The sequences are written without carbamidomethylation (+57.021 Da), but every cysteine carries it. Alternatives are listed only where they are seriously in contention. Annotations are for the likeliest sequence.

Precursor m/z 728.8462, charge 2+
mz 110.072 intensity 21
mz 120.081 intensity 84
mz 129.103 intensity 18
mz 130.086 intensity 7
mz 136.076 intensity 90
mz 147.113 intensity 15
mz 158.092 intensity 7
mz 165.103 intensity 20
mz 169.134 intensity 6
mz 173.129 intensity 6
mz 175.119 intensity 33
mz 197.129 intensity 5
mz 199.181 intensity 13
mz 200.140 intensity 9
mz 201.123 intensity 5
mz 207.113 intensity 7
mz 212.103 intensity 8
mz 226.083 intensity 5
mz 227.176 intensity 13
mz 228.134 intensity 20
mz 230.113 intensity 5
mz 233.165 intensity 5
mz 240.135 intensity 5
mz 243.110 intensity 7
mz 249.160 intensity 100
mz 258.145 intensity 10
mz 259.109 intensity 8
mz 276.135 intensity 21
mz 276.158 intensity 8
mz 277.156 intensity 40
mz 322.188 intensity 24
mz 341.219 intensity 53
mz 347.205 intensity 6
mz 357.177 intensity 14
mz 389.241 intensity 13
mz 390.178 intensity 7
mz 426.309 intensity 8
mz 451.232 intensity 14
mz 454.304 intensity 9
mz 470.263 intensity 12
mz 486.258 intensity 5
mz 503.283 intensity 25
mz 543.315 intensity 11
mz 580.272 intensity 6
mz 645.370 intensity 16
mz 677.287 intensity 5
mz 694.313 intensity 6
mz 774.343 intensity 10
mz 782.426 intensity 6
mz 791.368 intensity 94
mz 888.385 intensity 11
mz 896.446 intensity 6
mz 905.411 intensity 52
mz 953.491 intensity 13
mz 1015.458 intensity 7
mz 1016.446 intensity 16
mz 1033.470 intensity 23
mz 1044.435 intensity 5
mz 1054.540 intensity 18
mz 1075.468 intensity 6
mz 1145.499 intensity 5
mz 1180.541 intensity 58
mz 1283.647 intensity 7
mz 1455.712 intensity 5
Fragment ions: 175.12 [y1], 322.19 [y2], 451.23 [y3], 580.27 [y4], 694.31 [y5], 791.37 [y6], 905.41 [y7], 1033.47 [y8], 1180.54 [y9], 277.16 [b2], 158.09 [y1-17], 677.29 [y5-17], 774.34 [y6-17], 888.39 [y7-17], 1015.46 [y8-18], 1016.45 [y8-17], 249.16 [a2], 212.10 [NP internal], 243.11 [QN internal], 276.14 [FQ internal], 390.18 [FQN internal], 120.08 [imm. F], 136.08 [imm. Y]
Top hit: YIFQNPNEEFR
Chance of being right: 0.99
Could also be: nothing close
PTMs: none | Molecular formula: C67H93N17O20 | Calculated mass: 1455.6783 Da | Error: -0.3 ppm | Cleavages seen: 9 of 10 | Precursor neutral mass: 1455.678 Da

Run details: Species in the dataset: Spodoptera frugiperda and Trichoplusia ni. Recorded for this sample: strain: Sf21; material: cells; extract: tryptic peptides, high pH reversed-phase prefractionated; method: MaxQuant Andromeda peak list, HCD FTMS. Enzyme used for proteolysis: trypsin. The software merged each recognised isotope cluster into one peak at charge 1.